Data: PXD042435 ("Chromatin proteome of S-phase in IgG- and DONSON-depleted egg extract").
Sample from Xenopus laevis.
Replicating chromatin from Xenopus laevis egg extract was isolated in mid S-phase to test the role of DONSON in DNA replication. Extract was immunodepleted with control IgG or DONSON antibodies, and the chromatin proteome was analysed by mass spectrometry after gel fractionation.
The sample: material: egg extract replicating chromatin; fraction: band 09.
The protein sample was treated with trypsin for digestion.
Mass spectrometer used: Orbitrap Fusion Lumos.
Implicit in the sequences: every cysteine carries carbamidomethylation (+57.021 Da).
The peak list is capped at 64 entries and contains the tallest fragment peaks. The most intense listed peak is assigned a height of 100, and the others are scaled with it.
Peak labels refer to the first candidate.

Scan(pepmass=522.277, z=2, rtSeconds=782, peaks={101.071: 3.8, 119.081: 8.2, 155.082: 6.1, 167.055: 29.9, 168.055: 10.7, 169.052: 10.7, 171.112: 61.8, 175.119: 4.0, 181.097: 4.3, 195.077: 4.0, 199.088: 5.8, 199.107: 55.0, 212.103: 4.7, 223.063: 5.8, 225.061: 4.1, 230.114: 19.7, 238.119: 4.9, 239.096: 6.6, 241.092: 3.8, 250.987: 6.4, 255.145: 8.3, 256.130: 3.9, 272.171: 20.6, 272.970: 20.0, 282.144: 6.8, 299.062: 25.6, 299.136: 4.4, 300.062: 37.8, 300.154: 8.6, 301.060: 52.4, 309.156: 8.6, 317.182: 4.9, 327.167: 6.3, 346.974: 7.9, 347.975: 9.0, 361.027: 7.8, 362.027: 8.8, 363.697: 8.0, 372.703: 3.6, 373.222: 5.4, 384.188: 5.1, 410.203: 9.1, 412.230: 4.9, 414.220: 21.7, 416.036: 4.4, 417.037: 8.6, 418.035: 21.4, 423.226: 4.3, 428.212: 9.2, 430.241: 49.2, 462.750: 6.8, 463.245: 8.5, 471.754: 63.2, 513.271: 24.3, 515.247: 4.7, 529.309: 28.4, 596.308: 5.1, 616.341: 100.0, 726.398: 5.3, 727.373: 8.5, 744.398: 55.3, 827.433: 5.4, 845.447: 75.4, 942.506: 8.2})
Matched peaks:
175.119 y1
272.171 y2
373.222 y3
430.241 y4
529.309 y5
616.341 y6
744.398 y7
372.703 y7²⁺
845.447 y8
423.226 y8²⁺
942.506 y9
471.754 y9²⁺
199.107 b2
300.154 b3
428.212 b4
515.247 b5
255.145 y2-NH3
412.230 y4-H2O
727.373 y7-NH3
363.697 y7-H2O²⁺
827.433 y8-H2O
414.220 y8-H2O²⁺
462.750 y9-H2O²⁺
463.245 y9-NH3²⁺
181.097 b2-H2O
282.144 b3-H2O
410.203 b4-H2O
596.308 b6-H2O
171.112 a2
513.271 prec-H2O²⁺
212.103 internal-TQ-H2O
230.114 internal-TQ
238.119 internal-GTP-H2O
256.130 internal-GTP
309.156 internal-PTQ-H2O
327.167 internal-PTQ
101.071 immonium Q
Shortlist:
- TPTQSVGTPR	99%
Elemental formula: C43H74N14O16
Matched intensity: 69%
Bonds covered: 9 of 9
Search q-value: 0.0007
Residues the ladder does not order: none